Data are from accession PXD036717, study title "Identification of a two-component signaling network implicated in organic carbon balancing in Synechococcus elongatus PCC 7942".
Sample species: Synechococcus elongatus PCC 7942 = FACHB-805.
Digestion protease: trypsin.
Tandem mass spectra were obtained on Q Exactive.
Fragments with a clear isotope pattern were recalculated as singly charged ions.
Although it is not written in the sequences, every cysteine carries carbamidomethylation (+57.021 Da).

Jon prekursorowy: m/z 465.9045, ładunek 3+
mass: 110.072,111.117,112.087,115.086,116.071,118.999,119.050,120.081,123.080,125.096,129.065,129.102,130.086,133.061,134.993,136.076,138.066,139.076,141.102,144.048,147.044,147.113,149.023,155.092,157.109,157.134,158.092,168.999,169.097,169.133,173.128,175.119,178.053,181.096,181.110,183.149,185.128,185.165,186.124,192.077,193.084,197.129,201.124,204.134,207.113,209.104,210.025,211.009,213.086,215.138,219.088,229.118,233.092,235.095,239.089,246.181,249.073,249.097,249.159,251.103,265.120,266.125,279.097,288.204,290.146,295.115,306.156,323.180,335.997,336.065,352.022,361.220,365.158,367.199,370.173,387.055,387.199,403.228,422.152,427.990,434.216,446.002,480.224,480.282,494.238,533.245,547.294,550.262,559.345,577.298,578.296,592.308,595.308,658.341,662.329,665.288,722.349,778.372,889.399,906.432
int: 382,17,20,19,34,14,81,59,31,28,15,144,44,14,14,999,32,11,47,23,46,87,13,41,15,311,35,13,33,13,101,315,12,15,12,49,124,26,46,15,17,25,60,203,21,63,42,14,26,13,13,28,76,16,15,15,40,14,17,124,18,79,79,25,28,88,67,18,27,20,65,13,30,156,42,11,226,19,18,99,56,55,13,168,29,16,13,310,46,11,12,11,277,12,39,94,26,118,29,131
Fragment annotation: 175.119 is y1 +R, 290.146 is y2 +D, 387.199 is y3 +P, 550.262 is y4 +Y, 665.288 is y5 +D, 778.372 is y6 +L, 906.432 is y7 +Q, 185.128 is b2 +LA, 157.109 is y1-H2O, 158.092 is y1-NH3, 370.173 is y3-NH3, 889.399 is y7-NH3, 157.134 is a2, 141.102 is int AP-CO, 169.097 is int AP, 181.110 is int AH-CO, 201.124 is int LD-CO, 209.104 is int AH, 213.086 is int PD, 229.118 is int LD, 251.103 is int DY-CO, 266.125 is int HQ, 279.097 is int DY, 306.156 is int PAH, 434.216 is int PAHQ, 494.238 is int HQLD, 662.329 is int PAHQLD, 110.072 is Imm-H, 112.087 is Imm-R-NH3, 136.076 is Imm-Y
Possible sequences:
1. LAPAHQLDYPDR (very high, 99%)
Error: -1.9 ppm
Bonds covered: 8 of 11
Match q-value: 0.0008
Source protein: Methyltransferase type 11 domain-containing protein (Synpcc7942_0496, Q31QZ1)
Location: 118-129
Taxon: Synechococcus elongatus
Observed mass: 1394.692 Da
Residues the ladder does not order: L1-A2, P3-H5